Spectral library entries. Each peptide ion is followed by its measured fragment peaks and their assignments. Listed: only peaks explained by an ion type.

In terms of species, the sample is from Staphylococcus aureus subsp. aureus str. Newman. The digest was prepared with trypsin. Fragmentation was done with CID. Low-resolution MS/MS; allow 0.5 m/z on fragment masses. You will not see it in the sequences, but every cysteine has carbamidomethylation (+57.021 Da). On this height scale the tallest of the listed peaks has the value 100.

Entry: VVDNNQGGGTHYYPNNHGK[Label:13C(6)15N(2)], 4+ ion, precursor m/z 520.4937
-----
pico m/z 171.12, int. 4 "a2"
pico m/z 199.20, int. 4 "b2"
pico m/z 470.86, int. 8 "y13+++"
pico m/z 507.60, int. 11 "y14-H2O+++ or y14-NH3+++"
pico m/z 559.30, int. 2 "y5-H2O"
pico m/z 622.04, int. 49 "b12++"
pico m/z 627.87, int. 100 "y17+++"
pico m/z 660.92, int. 13 "y18+++"
pico m/z 674.49, int. 3 "y6"
pico m/z 675.49, int. 1 "y6 isotope"
pico m/z 676.83, int. 3 "y12++"
pico m/z 705.58, int. 41 "y13++"
pico m/z 769.58, int. 3 "y14++"
pico m/z 826.56, int. 6 "y15++"
-----
Assignment confidence: near certain